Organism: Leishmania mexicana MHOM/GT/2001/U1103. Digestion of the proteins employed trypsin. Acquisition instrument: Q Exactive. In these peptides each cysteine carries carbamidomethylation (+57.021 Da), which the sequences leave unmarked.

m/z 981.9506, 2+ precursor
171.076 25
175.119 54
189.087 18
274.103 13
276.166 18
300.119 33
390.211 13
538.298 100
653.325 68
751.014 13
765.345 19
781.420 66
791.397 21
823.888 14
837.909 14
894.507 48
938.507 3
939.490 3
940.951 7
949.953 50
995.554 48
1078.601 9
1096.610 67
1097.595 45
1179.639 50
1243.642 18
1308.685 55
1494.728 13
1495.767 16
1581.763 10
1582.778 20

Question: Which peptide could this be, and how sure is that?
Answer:
  STESGEEM[+15.9949]TTLKDYVTR (very strong, 99%)

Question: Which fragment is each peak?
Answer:
171.08  b2-H2O
175.12  y1
189.09  b2
274.10  internal ESG
276.17  y2
300.12  b3-H2O
538.30  y4
653.33  y5
781.42  y6
894.51  y7
949.95  precursor-CH4SO^2
995.55  y8
1078.60  y9-H2O
1096.61  y9
1179.64  y10-CH4SO
1243.64  y10
1308.69  y11-CH4SO

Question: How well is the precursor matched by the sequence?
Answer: -1.1 ppm, based on a calculated m/z of 981.9517.

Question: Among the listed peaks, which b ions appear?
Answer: b2.